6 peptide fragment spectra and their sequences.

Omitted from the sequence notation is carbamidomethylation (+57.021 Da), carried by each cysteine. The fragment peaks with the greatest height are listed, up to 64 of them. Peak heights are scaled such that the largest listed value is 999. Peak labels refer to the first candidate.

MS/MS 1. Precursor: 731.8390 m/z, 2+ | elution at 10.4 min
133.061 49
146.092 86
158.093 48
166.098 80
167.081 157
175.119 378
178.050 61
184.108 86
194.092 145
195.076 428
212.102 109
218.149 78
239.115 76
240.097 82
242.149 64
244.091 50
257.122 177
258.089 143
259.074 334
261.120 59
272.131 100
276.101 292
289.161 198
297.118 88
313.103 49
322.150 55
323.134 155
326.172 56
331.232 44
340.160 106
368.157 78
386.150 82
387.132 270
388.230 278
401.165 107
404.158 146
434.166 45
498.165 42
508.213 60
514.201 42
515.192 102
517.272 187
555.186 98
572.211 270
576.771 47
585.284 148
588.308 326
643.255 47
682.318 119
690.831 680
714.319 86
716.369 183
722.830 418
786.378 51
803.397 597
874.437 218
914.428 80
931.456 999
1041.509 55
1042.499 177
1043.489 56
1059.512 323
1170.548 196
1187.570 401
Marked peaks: y1-NH3+ (158.093), y1+ (175.119), b2-CH4SO+ (212.102), int(QQ) (257.122), b2-H2O+ (258.089), b2-NH3+ (259.074), y2-NH3+ (272.131), b2+ (276.101), y2+ (289.161), b3-CH4SO+ (340.160), b3-H2O+ (386.150), b3-NH3+ (387.132), y3+ (388.230), b3+ (404.158), b4-H2O+ (514.201), b4-NH3+ (515.192), y4+ (517.272), b5-NH3+ (572.211), y11-H2O++ (585.284), y5+ (588.308), b6-NH3+ (643.255), y6+ (716.369), precursor-H2O++ (722.830), y7-NH3+ (786.378), y7+ (803.397), y8+ (874.437), y9-NH3+ (914.428), y9+ (931.456), y10-H2O+ (1041.509), y10+ (1059.512), y11-NH3+ (1170.548), y11+ (1187.570)
Best candidate: QM[Oxidation]QQGASQAEVNR
Estimated confidence: 99%
Mods: oxidation on M2; Precursor mass error: +0.3 ppm; Share of listed intensity explained: 67%; Bond coverage: 11 of 12

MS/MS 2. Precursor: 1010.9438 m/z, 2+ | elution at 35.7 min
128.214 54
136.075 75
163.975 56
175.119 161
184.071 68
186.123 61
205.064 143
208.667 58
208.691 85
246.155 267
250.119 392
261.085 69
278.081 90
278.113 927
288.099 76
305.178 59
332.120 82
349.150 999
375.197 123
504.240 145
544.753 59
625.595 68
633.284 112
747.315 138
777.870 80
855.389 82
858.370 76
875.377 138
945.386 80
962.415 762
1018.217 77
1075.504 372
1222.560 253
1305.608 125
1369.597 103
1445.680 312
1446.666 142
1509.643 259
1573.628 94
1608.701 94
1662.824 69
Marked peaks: imm. Y (136.075), y1+ (175.119), int(GM[Oxidation]) (205.064), y2+ (246.155), a2+ (250.119), b2-NH3+ (261.085), b2+ (278.113), b3-NH3+ (332.120), b3+ (349.150), y3+ (375.197), y4+ (504.240), y5+ (633.284), y6+ (747.315), y7-NH3+ (858.370), y7+ (875.377), y8-NH3+ (945.386), y8+ (962.415), y9+ (1075.504), y10+ (1222.560), y11-CH4SO+ (1305.608), y11+ (1369.597)
Best candidate: NYAVGM[Oxidation]M[Oxidation]FLSQNEEEAR
Estimated confidence: 99%
Mods: oxidation on M6 and oxidation on M7; Precursor mass error: +3.2 ppm; Share of listed intensity explained: 74%; Bond coverage: 13 of 16

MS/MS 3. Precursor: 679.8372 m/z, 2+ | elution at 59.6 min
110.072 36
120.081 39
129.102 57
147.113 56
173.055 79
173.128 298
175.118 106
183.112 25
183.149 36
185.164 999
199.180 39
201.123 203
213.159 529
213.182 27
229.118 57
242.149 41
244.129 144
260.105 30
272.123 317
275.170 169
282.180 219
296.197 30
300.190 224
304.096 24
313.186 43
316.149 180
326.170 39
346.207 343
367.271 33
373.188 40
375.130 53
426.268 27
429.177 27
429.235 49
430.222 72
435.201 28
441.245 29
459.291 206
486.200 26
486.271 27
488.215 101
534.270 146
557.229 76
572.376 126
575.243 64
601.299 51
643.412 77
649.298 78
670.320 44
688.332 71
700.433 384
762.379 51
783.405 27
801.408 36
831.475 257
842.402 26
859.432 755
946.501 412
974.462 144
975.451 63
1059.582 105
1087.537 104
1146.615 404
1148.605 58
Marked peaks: b2+ (173.055), y1+ (175.118), a3+ (244.129), b3+ (272.123), int(LDP) (326.170), y7++ (430.222), y3+ (435.201), y4+ (534.270), y5+ (649.298), y6+ (762.379), y7-NH3+ (842.402), y7+ (859.432), y8+ (974.462), y9+ (1087.537)
Best candidate: DGVLDPLDVMER
Estimated confidence: 99%
Mods: none; Precursor mass error: +3.7 ppm; Share of listed intensity explained: 24%; Bond coverage: 9 of 11

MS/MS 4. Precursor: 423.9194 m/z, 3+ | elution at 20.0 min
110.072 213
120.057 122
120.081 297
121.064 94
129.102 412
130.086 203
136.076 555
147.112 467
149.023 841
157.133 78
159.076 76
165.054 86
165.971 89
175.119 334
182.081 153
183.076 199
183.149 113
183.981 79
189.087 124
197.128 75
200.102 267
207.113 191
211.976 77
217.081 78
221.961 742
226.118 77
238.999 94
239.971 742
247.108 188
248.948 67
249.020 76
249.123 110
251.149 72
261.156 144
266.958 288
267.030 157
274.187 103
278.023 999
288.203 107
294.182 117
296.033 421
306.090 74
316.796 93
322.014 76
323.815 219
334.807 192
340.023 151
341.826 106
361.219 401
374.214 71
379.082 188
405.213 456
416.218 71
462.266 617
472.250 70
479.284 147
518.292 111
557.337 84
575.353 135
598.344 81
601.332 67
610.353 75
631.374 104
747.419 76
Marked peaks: imm. H (110.072), y1-H2O+ (129.102), y1-NH3+ (130.086), y1+ (147.112), b2-NH3+ (183.076), b2+ (200.102), y2+ (261.156), y6++ (374.214), y8++ (479.284), y6+ (747.419)
Best candidate: AQLPLHHLVNK
Estimated confidence: 90%
Mods: none; Precursor mass error: +0.8 ppm; Share of listed intensity explained: 16%; Bond coverage: 5 of 10

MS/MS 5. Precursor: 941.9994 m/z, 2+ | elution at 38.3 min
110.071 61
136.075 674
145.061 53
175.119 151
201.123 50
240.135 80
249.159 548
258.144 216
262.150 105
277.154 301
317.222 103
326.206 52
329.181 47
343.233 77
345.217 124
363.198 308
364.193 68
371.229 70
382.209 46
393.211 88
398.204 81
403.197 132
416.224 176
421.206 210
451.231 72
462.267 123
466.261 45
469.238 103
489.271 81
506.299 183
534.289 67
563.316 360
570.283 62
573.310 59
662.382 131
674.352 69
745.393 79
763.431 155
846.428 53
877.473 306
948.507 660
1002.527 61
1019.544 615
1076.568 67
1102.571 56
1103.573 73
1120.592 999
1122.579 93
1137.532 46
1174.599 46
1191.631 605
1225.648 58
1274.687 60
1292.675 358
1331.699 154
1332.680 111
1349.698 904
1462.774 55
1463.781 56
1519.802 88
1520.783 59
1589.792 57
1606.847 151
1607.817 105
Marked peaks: imm. Y (136.075), int(SG) (145.061), y1+ (175.119), int(LS) (201.123), int(LSG-H2O) (240.135), a2+ (249.159), int(LSG) (258.144), y2+ (262.150), b2+ (277.154), int(GLGT) (329.181), y3+ (363.198), int(LSGL) (371.229), a4+ (393.211), b4-H2O+ (403.197), b4+ (421.206), y4+ (462.267), a5+ (506.299), b5+ (534.289), y5+ (563.316), y6+ (662.382), b7-H2O+ (674.352), b8-H2O+ (745.393), y7+ (763.431), b9-H2O+ (846.428), y8+ (877.473), y9+ (948.507), y10-NH3+ (1002.527), y10+ (1019.544), y11-NH3+ (1103.573), y11+ (1120.592), y12-NH3+ (1174.599), y12+ (1191.631), y13+ (1292.675), y14-H2O+ (1331.699), y14-NH3+ (1332.680), y14+ (1349.698), y15+ (1462.774), y15+ isotope (1463.781), y16+ (1519.802), b16+ (1520.783), y17-NH3+ (1589.792), y17+ (1606.847)
Best candidate: YLSGLGTATAANTVTVTSR
Estimated confidence: 99%
Mods: none; Precursor mass error: +2.5 ppm; Share of listed intensity explained: 85%; Bond coverage: 17 of 18

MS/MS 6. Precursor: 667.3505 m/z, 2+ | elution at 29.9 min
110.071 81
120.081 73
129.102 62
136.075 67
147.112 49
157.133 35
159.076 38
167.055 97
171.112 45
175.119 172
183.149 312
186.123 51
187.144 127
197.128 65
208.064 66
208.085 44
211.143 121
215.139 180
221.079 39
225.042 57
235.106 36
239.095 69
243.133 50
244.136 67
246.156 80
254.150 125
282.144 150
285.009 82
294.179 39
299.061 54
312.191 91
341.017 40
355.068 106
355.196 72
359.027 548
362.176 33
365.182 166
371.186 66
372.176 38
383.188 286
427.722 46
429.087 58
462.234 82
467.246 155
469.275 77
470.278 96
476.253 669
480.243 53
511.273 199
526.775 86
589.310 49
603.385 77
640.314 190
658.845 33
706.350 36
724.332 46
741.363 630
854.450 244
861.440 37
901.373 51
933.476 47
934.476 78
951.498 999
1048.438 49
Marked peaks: imm. H (110.071), int(GL) (171.112), y1+ (175.119), int(PL-CO) (183.149), int(LT-CO) (187.144), int(LT-H2O) (197.128), int(PL) (211.143), int(LT) (215.139), y2+ (246.156), a3+ (254.150), b3+ (282.144), int(LTP-H2O) (294.179), int(LTP) (312.191), a4+ (355.196), y6-H2O++ (362.176), b4-H2O+ (365.182), y6++ (371.186), b4+ (383.188), y7++ (427.722), b5-H2O+ (462.234), y8-H2O++ (467.246), y8++ (476.253), b5+ (480.243), y4+ (511.273), y9++ (526.775), y5+ (640.314), int(PLTEQH) (706.350), y6-NH3+ (724.332), y6+ (741.363), y7+ (854.450), b9-H2O+ (933.476), y8-NH3+ (934.476), y8+ (951.498)
Best candidate: [Gln->pyro-Glu]-QGLTPLTEQHAR
Estimated confidence: 99%
Mods: cyclisation to pyroglutamate on the N-terminus; Precursor mass error: +5.9 ppm; Share of listed intensity explained: 72%; Bond coverage: 8 of 11

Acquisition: Enzyme used for proteolysis: trypsin. Fragmentation was carried out by HCD, with Q Exactive as the instrument.